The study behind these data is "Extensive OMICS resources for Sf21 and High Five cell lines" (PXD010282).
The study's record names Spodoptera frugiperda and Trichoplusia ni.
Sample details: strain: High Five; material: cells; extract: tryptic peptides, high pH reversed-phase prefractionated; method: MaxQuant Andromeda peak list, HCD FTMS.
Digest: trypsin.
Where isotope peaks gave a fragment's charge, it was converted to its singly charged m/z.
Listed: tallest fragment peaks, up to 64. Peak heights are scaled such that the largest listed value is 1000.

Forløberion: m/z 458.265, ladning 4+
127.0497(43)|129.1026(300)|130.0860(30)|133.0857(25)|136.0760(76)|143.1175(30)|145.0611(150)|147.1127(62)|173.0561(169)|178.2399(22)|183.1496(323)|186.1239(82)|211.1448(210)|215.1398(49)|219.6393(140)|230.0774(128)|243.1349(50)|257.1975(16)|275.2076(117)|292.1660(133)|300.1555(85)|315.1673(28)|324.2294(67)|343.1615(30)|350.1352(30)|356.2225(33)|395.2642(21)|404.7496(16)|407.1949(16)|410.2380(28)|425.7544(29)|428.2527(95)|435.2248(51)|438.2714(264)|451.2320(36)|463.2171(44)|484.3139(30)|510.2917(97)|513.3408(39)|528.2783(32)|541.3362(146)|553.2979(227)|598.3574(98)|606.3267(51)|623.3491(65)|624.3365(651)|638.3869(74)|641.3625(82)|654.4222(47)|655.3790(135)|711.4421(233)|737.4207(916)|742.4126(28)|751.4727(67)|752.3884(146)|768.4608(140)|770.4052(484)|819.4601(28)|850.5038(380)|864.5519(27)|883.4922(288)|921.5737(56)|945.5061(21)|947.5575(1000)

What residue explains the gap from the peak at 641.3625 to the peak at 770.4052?
A gap of 129.0427 fits glutamate (E), residue mass 129.0426.

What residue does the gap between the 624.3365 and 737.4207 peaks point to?
The gap equals 113.0842 and corresponds to leucine or isoleucine (L/I), which has a residue mass of 113.0841.

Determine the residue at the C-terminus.
K, lysine.

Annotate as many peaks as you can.
y_1-H2O = 129.1026; y_1-NH3 = 130.0860; Imm-Y = 136.0760; a_2 = 145.0611; y_1 = 147.1127; b_2 = 173.0561; internal IP-CO = 183.1496; internal GK = 186.1239; internal IP = 211.1448; internal LE-CO = 215.1398; y_3++ = 219.6393; b_3 = 230.0774; internal LE = 243.1349; y_2-H2O = 257.1975; y_2 = 275.2076; internal YK = 292.1660; internal LAD = 300.1555; a_4 = 315.1673; internal IPL = 324.2294; b_4 = 343.1615; internal ADY = 350.1352; internal PLLA = 395.2642; internal DYK = 407.1949; y_7++ = 425.7544; internal GKLE = 428.2527; y_3 = 438.2714; internal LADY = 463.2171; internal KLEI = 484.3139; internal PLLAD = 510.2917; b_6 = 528.2783; y_4 = 553.2979; y_5-H2O = 606.3267; b_7-H2O = 623.3491; y_5 = 624.3365; b_7 = 641.3625; y_6 = 737.4207; a_8 = 742.4126; b_8-H2O = 752.3884; b_8 = 770.4052; y_7 = 850.5038; b_9 = 883.4922; y_8 = 947.5575

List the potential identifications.
DGGLGKLEIPLLADYKK
Posterior probability: 0.99

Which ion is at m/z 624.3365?
The ion at m/z 624.3365 is y_5, corresponding to the last 5 residues (ADYKK), charge 1+.